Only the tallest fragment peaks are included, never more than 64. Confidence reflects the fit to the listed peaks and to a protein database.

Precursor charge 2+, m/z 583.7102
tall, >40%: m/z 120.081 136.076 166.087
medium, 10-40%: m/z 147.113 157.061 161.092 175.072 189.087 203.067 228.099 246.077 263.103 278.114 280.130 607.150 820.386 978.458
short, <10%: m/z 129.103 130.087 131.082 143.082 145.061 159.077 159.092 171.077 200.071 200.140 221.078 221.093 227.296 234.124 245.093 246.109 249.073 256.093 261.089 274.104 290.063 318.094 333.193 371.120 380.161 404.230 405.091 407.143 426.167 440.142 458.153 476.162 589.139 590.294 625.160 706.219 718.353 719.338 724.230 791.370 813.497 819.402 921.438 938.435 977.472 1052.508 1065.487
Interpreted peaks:
- y1 +F, 166.087
- y2 +N, 280.130
- b2 +SD, 203.067
- b3 +D, 318.094
- b5 +GT, 476.162
- b6 +C[Methylthio], 625.160
- b7 +V, 724.230
- y2-NH3, 263.103
- y3-NH3, 426.167
- b5-H2O, 458.153
- b6-H2O, 607.150
- b7-H2O, 706.219
- a2, 175.072
- internal GT-CO, 131.082
- internal GT, 159.077
- internal C[Methylthio]V-CO, 221.078
- internal C[Methylthio]V, 249.073
- internal DGT-H2O, 256.093
- internal DGT, 274.104
- internal YN, 278.114
- internal GTC[Methylthio]V, 407.143
- immonium F, 120.081
- immonium Y, 136.076
Putative peptide: SDDGTC[Methylthio]VYNF
How sure: confident
Modifications: methylthio (MMTS) blocking on C6; Molecular formula: C48H67N11O19S2; Calculated monoisotopic mass: 1165.4056 Da; Cleavages seen: 7 of 9; Taxon: Arabidopsis thaliana; Precursor neutral mass: 1165.406 Da

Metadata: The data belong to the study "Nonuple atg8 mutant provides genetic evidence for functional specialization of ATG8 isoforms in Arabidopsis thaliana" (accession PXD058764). Sample organism: Arabidopsis thaliana. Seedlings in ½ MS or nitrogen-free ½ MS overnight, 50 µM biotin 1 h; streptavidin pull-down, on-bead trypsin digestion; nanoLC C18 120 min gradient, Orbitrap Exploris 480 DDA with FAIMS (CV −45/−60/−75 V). Sample details: strain: Col-0; material: seedlings, 7-day-old; extract: streptavidin pull-down of biotinylated proteins, on-bead trypsin digest. The proteins underwent trypsin digestion. The instrument was Orbitrap Exploris 480, and the fragmentation method was HCD.